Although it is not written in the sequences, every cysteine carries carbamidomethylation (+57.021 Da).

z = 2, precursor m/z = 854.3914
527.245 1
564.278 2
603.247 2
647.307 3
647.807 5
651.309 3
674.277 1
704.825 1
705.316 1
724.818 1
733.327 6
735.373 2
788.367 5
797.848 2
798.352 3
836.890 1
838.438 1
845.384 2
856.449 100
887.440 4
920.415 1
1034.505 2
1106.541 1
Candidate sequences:
#1 IEGDGMAFVHSGGTMAK (confident, 99%)
Theoretical neutral mass: 1706.7756 Da | Matched intensity: 26% | Measured neutral mass: 1706.768 Da | Order not fixed by the main ion series: G5-M6, G12-K17
Fragment matches: 564.278 is y6, 603.247 is b6, 647.307 is y13(2+), 651.309 is y7, 674.277 is b7, 704.825 is y14(2+), 724.818 is y15-NH3(2+), 733.327 is y15(2+), 788.367 is y8, 797.848 is y16(2+), 798.352 is y16(2+) M+1, 845.384 is prec-H2O(2+), 887.440 is y9, 920.415 is b9, 1034.505 is y10

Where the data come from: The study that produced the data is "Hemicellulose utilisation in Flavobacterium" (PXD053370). Taxonomy: Flavobacterium sp. F52. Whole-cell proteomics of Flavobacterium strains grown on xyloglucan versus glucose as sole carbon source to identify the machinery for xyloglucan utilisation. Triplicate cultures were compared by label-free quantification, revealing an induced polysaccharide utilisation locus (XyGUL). Enzyme used for proteolysis: trypsin. Recorded on Orbitrap Fusion.